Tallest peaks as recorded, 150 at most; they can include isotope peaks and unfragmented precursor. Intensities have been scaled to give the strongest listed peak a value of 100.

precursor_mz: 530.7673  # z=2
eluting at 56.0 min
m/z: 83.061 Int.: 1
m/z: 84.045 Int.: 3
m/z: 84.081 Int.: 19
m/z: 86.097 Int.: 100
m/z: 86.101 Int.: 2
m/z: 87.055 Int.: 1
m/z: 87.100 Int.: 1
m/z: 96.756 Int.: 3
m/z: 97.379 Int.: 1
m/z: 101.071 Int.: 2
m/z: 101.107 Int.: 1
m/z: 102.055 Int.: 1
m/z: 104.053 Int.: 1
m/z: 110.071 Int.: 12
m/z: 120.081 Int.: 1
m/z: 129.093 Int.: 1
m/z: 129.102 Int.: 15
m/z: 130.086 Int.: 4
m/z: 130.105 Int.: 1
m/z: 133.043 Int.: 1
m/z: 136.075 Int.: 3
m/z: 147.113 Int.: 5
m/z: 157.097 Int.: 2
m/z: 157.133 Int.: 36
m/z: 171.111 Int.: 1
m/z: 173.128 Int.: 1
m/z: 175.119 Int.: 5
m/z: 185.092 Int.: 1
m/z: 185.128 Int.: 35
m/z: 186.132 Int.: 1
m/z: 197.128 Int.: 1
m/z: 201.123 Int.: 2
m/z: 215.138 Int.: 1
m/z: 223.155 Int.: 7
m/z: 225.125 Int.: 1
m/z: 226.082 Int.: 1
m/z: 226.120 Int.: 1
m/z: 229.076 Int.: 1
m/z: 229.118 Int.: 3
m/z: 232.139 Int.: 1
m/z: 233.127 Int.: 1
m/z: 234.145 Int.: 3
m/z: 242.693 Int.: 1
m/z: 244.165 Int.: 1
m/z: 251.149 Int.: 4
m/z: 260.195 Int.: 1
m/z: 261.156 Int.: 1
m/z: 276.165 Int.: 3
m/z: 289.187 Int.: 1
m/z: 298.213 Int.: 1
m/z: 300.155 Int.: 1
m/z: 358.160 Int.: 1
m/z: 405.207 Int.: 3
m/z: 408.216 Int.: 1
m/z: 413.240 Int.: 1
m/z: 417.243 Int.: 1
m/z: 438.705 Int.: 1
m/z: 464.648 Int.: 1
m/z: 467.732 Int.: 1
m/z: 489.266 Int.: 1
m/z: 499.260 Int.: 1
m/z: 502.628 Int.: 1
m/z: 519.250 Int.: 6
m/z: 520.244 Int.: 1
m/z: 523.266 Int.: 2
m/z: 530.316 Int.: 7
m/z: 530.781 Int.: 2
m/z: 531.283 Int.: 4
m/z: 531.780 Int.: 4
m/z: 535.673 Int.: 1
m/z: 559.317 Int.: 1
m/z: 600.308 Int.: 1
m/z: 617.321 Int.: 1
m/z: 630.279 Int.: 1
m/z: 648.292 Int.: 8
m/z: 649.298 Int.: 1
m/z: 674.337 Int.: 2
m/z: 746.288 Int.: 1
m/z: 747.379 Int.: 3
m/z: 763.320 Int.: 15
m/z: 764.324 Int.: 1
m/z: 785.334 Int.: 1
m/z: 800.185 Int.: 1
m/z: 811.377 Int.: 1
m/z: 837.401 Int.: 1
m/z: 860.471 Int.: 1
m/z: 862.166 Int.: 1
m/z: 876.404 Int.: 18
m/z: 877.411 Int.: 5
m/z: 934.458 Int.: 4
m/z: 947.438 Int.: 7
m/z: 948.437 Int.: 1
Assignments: [(84.045, "imm. E-18"), (84.081, "imm. K-17"), (86.097, "imm. L/I"), (87.055, "imm. N"), (87.100, "imm. L/I M+1"), (101.107, "imm. K"), (102.055, "imm. E"), (129.102, "y1-18"), (130.086, "y1-17"), (130.105, "y1-18 M+1"), (147.113, "y1"), (157.133, "a2"), (185.128, "b2"), (186.132, "b2 M+1"), (201.123, "int. LD-28"), (229.118, "int. LD"), (234.145, "y2"), (298.213, "b3"), (300.155, "int. ALD"), (358.160, "int. LDE"), (405.207, "y4"), (413.240, "b4"), (438.705, "y8^2"), (519.250, "y5"), (630.279, "y6-18"), (648.292, "y6"), (649.298, "y6 M+1"), (746.288, "y7-17"), (763.320, "y7"), (764.324, "y7 M+1"), (876.404, "y8"), (877.411, "y8 M+1"), (947.438, "y9"), (948.437, "y9 M+1")]
Potential peptides:
#1 IALDENGNSK, 0.99
PTMs: none | Error: +0.4 ppm | Cleavages seen: 8 of 9 | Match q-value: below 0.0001 | From protein: Polyadenylate-binding protein (TRIADDRAFT_27786, B3S125)

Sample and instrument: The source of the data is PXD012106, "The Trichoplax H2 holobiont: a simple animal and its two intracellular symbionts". Organism: Trichoplax sp. H2. Sample conditions: material: whole animals. Peptides were generated by digestion with trypsin. Instrument: Q Exactive (fragmentation by HCD).